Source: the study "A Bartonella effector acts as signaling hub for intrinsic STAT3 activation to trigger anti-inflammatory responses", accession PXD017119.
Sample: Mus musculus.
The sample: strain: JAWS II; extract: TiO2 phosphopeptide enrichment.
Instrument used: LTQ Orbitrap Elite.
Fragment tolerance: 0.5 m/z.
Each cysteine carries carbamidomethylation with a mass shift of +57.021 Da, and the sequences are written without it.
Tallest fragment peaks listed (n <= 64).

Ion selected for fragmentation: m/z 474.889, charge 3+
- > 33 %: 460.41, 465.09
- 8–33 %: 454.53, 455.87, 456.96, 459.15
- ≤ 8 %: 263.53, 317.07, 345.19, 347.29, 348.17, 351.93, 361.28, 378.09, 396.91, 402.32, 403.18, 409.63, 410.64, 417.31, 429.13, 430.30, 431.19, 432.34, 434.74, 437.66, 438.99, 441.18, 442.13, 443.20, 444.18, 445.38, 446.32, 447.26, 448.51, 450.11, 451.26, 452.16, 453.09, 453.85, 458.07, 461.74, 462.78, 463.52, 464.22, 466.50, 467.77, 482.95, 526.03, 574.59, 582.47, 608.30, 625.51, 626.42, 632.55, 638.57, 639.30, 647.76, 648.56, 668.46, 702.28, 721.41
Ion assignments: none made
Possible identities: no confident match